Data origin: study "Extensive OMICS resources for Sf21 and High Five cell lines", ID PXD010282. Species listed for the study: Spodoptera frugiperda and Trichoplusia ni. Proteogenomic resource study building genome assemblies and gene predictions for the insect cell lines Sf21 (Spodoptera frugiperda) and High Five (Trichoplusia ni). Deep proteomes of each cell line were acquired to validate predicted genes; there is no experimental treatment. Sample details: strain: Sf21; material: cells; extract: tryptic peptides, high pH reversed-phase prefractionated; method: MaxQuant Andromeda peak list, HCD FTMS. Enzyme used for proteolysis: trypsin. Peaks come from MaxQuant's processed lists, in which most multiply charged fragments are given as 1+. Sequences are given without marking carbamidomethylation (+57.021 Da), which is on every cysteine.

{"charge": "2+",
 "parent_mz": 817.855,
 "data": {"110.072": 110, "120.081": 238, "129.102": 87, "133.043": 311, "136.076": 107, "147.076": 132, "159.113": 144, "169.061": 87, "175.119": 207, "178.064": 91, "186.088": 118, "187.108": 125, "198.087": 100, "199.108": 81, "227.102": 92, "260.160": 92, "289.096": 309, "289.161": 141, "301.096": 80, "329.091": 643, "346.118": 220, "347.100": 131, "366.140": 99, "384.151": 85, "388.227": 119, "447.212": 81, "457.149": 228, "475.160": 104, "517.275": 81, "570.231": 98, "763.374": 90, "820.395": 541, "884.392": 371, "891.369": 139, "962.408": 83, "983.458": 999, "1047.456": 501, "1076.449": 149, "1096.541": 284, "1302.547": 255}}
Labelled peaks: immonium C(cam) at 133.043, immonium Y at 136.076, b2-18 at 169.061, y1 at 175.119, y2 at 289.161, b3-18 at 329.091, GCQ internal at 346.118, b3 at 347.100, y3 at 388.227, b4-18 at 457.149, b4 at 475.160, y4 at 517.275, b5-18 at 570.231, y6-64 at 763.374, y7-64 at 820.395, y7 at 884.392, y8-64 at 983.458, y8 at 1047.456, y9-64 at 1096.541
Best match: EGCQIYGYM(+15.99)EVNR
Assignment confidence: 90%
PTMs: oxidation on M9
Monoisotopic mass: 1633.6865 Da
Bond coverage: 8 of 12
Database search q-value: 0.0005
Measured neutral mass: 1633.695 Da